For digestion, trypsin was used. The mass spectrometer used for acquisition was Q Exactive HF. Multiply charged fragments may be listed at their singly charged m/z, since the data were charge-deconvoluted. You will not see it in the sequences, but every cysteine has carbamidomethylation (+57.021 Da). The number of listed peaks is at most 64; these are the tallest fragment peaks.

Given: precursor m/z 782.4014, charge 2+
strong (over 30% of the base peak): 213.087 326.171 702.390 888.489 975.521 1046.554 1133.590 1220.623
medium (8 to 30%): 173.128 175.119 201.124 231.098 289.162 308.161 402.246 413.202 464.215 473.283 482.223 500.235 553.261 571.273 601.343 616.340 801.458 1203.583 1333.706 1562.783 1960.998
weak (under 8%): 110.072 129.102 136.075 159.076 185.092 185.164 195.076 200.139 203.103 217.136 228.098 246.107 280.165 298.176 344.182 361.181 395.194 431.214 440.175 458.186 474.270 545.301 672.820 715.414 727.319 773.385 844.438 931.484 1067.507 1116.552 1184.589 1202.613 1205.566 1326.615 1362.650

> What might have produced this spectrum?
ETISSASSVTQALNR [99%]

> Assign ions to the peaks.
mz,ion
159.08,int(SA)
173.13,int(IS-CO)
175.12,y1
201.12,int(IS)
203.10,a2
213.09,b2-H2O
228.10,int(SSA-H2O)
231.10,b2
246.11,int(SSA)
289.16,y2
326.17,b3-H2O
344.18,b3
402.25,y3
413.20,b4-H2O
431.21,b4
473.28,y4
500.24,b5-H2O
571.27,b6-H2O
601.34,y5
702.39,y6
801.46,y7
888.49,y8
975.52,y9
1046.55,y10
1133.59,y11
1202.61,y12-H2O
1220.62,y12
1333.71,y13

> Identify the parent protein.
Varicose-related protein (VCR, Q9LTT9), residues 1150 to 1164 (other genes whose proteins hold it: 3).

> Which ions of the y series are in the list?
y1, y2, y3, y4, y5, y6, y7, y8, y9, y10, y11, y12 and y13.

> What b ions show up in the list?
b2, b3 and b4.